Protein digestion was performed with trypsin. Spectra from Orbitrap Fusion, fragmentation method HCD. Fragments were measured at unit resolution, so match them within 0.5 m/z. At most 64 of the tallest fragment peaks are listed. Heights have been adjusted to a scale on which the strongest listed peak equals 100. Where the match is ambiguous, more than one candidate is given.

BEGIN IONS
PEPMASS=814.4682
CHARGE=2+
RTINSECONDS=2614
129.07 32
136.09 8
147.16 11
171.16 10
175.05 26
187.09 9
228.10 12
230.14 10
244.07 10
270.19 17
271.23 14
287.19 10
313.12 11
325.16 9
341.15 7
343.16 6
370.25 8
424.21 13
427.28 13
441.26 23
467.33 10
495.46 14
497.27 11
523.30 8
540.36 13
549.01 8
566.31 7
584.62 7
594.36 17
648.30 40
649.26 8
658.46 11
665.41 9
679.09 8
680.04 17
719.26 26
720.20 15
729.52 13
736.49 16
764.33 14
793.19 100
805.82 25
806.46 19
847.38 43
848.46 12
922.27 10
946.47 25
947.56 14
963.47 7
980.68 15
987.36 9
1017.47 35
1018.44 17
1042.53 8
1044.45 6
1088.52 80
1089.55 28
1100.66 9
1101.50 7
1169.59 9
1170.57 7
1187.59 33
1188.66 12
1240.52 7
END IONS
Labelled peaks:
y1: 175.05
y6: 648.30
y7: 719.26
y8: 847.38
y9: 946.47
y10: 1017.47
y11: 1088.52
y12: 1187.59
y13²⁺: 680.04
y14²⁺: 729.52
b2: 171.16
b3: 270.19
b4: 441.26
b5: 540.36
b10: 980.68
y12-H2O: 1169.59
b4-NH3: 424.21
b5-NH3: 523.30
b7-NH3: 665.41
b8-NH3: 764.33
b10-NH3: 963.47
b6-NH3 or y12²⁺: 594.36
y6+i: 649.26
y7+i: 720.20
y8+i: 848.46
y9+i: 947.56
y10+i: 1018.44
y11+i: 1089.55
y12+i: 1188.66
Likeliest peptide: GIVK[Carbamyl]VAAVKAPGFGDR
ID confidence: 90%
Modified residues: carbamylation on K4
Explained intensity: 56%
Backbone bonds with an ion: 10 of 15
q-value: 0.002
Measured neutral mass: 1626.922 Da
Order not shown by the fragments: G1-I2, P11-D15